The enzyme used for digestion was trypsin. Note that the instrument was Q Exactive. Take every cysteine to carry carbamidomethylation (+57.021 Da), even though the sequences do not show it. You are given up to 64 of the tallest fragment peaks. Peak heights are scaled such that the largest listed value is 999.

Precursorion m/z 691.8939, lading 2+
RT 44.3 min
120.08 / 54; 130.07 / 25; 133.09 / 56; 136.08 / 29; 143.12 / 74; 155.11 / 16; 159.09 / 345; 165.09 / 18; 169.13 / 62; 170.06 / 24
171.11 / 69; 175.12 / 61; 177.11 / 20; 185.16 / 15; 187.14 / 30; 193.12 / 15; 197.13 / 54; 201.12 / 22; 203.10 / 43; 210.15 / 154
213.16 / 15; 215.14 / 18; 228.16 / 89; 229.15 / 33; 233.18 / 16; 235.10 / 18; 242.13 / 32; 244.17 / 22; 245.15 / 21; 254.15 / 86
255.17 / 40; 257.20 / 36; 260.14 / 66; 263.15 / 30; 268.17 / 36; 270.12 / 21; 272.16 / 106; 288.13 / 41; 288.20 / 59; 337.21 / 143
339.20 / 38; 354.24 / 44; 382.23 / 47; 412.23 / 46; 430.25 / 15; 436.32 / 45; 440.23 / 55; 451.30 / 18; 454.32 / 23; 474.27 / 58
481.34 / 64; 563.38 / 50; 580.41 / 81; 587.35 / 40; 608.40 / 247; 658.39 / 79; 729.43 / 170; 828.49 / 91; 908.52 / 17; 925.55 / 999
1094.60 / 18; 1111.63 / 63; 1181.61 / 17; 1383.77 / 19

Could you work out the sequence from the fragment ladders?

Charge 2+ and m/z 691.8939 put the neutral mass of the precursor at 1381.773 Da.

y series from the C-terminal end, starting value H2O + H+ (19.018):
y1 175.12: +156.10 = R
y2 288.20: +113.08 = L/I
y(n) 474.27: +186.07 = perhaps W, or A + D, or E + G (order unknown)
y(n) 587.35: +113.08 = L/I
y(n) 658.39: +71.04 = A
y(n) 729.43: +71.04 = A
y(n) 828.49: +99.06 = V
y(n) 925.55: +97.06 = P
y(n) 1111.63: +186.08 = W
MH+ exceeds the last y ion by 271.15, corresponding to an open gap

b series read N-terminus first; origin at a proton (1.007):
b2 171.11: +170.10 = perhaps A + V, or G + L/I (order unknown)
b3 272.16: +101.05 = T

Sequence with mass gaps: <170.10>TWPVAAL<186.07>LR. Read L as L or I.

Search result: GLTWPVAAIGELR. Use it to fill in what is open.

GL weighs 170.106, for the gap of 170.10.
GE weighs 186.064, for the gap of 186.07.
Total: 1381.772 Da calculated, 1381.773 Da from the precursor.

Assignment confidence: 0.99
Peak identities: a2 at 143.12, imm. W at 159.09, internal PV-CO at 169.13, b2 at 171.11, y1 at 175.12, internal LT-CO at 187.14, internal PV at 197.13, internal LT at 215.14, a3 at 244.17, b3-H2O at 254.15, internal TW-CO at 260.14, internal PVA at 268.17, internal TW-H2O at 270.12, b3 at 272.16, internal TW at 288.13, y2 at 288.20, internal PVAA at 339.20, b4-H2O at 440.23, y4 at 474.27, y5 at 587.35, y6 at 658.39, y7 at 729.43, y8 at 828.49, y9-NH3 at 908.52, y9 at 925.55, y10-NH3 at 1094.60, y10 at 1111.63